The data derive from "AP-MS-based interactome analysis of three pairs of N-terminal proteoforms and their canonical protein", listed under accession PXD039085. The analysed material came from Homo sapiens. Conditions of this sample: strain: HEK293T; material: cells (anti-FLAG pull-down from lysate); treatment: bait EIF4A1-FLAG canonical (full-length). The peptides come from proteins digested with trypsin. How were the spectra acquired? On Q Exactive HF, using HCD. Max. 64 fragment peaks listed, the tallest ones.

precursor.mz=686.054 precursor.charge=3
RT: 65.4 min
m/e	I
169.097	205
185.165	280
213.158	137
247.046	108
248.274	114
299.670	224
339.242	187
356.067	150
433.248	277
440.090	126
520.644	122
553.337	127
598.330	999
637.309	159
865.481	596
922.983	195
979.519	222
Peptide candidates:
1. VLPIKPADVEEPAVPQTPR (0.60)
Neutral mass: 2055.140 Da
Fragment annotation: 169.097 = PA internal, 185.165 = a2, 213.158 = b2, 299.670 = y5 2+, 339.242 = PIK internal, 433.248 = y8 2+, 598.330 = y5, 865.481 = y8